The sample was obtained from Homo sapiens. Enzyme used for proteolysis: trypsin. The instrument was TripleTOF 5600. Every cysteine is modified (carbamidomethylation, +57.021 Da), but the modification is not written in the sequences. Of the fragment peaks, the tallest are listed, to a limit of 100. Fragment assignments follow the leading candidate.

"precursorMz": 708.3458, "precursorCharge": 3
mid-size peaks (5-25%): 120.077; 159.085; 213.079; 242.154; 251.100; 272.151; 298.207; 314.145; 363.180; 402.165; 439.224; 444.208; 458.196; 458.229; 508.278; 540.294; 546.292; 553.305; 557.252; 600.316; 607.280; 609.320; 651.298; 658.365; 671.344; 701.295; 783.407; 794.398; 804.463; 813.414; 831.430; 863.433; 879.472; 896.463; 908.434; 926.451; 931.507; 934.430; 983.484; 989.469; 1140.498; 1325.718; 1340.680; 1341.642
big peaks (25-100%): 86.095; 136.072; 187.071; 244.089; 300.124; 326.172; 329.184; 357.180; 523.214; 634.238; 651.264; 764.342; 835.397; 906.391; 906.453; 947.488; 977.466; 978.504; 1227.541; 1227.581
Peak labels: y5 = 651.264; b3 = 244.089; y7 = 835.397; y6 = 764.342; y11 = 1227.541; Imm-L/I = 86.095; b4 = 357.180; y4 = 523.214; y9 = 977.466; int. PDL = 326.172; a4 = 329.184; b2 = 187.071; y5-NH3 = 634.238; b14-H2O = 1341.642; y3 = 363.180; b9 = 896.463; b5 = 458.229
Peptide matches:
1) DAGLTPDLLSYAAALQCMGR, probability 0.99
PTMs: only the fixed ones; Matched intensity: 44%; Backbone bonds with an ion: 11 of 19; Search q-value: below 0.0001; From protein: DNA-directed RNA polymerase, mitochondrial (POLRMT, O00411); Precursor neutral mass: 2122.016 Da